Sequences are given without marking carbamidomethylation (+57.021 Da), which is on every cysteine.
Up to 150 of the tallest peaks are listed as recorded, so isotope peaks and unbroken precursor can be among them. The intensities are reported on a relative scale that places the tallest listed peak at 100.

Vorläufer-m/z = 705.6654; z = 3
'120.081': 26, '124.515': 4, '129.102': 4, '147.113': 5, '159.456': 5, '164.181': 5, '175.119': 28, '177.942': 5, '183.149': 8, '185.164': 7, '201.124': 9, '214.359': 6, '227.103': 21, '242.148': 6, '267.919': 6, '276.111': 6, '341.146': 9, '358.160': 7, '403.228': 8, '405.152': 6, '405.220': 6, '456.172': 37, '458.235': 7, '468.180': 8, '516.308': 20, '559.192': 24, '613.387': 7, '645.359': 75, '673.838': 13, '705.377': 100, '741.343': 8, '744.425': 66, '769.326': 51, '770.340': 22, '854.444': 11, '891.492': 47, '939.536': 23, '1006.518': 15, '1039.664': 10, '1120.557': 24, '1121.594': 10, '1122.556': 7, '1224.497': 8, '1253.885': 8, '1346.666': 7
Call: SSHCSPLPENDFVEIIDR [very strong, 99%]
Share of listed intensity explained: 60%; Organism: Trichoplusia ni; Measured neutral mass: 2113.974 Da; Order taken from the database: S1-S5, P6-L7, P8-E9, I16-D17
Peak labels: [(120.081, "imm. F"), (175.119, "y1"), (227.103, "int(PE)"), (341.146, "int(PEN)"), (403.228, "y3"), (456.172, "int(PEND)"), (516.308, "y4"), (559.192, "b5"), (645.359, "y5"), (673.838, "y11++"), (744.425, "y6"), (769.326, "b7"), (891.492, "y7"), (1006.518, "y8"), (1120.557, "y9"), (1224.497, "b11"), (1346.666, "y11")]

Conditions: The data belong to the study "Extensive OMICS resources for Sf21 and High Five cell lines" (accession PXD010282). The study's record names Spodoptera frugiperda and Trichoplusia ni. Experimental condition: strain: High Five; material: cells; extract: tryptic peptides, high pH reversed-phase prefractionated; method: MaxQuant Andromeda peak list, HCD FTMS. The digesting enzyme was trypsin. Fragment m/z values are singly charged equivalents where a charge could be assigned, and as recorded otherwise.